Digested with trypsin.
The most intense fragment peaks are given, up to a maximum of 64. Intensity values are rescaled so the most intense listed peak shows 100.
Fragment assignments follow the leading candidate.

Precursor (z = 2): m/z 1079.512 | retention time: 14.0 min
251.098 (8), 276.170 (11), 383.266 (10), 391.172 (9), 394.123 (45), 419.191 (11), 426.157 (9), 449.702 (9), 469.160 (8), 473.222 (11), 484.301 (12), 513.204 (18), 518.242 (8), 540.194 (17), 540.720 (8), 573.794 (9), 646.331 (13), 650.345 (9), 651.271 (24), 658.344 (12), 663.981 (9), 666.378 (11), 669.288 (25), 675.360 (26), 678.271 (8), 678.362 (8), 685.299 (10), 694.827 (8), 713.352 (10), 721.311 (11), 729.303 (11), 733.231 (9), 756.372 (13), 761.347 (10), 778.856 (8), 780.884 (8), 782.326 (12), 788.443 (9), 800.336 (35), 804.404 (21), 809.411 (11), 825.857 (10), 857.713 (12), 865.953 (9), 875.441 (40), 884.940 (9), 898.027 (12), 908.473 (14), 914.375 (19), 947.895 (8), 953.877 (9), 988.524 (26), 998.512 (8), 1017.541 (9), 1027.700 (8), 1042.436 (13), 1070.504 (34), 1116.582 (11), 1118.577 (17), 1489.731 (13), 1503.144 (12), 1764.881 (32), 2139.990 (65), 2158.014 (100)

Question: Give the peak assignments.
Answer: 675.36: y(5)+, 804.40: y(6)+ +E, 875.44: y(7)+ +A, 988.52: y(8)+ +L, 1116.58: y(9)+ +Q, 1489.73: y(12)+ +MNQ, 809.41: y(13)++ +K, 1764.88: y(14)+ +F, 394.12: b(3)+ +DYD, 669.29: b(5)+ +FK, 800.34: b(6)+ +M, 914.38: b(7)+ +N, 1042.44: b(8)+ +Q, 658.34: y(5)-NH3+, 651.27: b(5)-H2O+, 782.33: b(6)-H2O+, 513.20: b(8)-NH3++, 251.10: a(2)+, 1070.50: precursor-H2O++, 2158.01: precursor+, 276.17: internal FK

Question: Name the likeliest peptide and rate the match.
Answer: DYDFKMNQQLAEMQQIR
Chance of being right: 99%

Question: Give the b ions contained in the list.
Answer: b3, b5, b6, b7 and b8.

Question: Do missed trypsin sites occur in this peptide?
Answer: 1, on the C-terminal side of K5.

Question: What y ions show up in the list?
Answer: y5, y6, y7, y8, y9, y12, y13 and y14.